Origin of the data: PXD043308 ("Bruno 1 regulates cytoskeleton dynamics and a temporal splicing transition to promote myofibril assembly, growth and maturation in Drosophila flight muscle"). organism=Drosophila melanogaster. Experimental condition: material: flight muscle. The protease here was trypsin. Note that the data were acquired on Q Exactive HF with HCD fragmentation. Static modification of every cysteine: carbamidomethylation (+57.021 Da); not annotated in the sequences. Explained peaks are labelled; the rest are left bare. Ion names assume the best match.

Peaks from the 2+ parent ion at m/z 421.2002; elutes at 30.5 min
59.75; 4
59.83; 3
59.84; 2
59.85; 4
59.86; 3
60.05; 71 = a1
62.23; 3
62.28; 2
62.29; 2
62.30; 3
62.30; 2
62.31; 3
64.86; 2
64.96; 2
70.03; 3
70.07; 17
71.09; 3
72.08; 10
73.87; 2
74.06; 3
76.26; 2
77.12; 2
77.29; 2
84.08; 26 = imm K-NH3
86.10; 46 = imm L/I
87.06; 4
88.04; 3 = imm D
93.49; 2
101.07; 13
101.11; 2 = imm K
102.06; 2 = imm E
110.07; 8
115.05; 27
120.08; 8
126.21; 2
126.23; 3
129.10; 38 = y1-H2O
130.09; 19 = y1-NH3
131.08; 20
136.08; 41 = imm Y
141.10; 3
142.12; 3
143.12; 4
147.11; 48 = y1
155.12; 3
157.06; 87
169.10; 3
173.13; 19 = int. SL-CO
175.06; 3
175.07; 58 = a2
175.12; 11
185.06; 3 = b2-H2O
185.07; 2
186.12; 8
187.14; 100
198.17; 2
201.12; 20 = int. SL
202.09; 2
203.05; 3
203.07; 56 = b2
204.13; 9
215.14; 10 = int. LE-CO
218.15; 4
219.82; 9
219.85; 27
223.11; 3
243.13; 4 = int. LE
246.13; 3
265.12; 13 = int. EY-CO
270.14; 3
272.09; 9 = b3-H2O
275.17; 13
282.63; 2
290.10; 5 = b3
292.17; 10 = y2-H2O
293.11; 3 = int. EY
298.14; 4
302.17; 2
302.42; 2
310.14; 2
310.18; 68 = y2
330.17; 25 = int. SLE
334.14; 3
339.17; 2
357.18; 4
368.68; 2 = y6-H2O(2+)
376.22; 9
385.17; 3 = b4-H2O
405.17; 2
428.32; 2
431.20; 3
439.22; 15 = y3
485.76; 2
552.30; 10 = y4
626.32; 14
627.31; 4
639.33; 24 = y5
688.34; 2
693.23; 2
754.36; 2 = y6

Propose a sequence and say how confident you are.
SDSLEYK
Probability: 99%
Competing matches: none close

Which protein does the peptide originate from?
Apolipophorins (apolpp, Q9V496), residues 3196 to 3202 (shared; other genes: 1).

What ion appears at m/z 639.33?
The peak at m/z 639.33 comes from y5, that is, the last 5 residues (SLEYK), charge 1+.

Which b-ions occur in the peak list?
b2 and b3.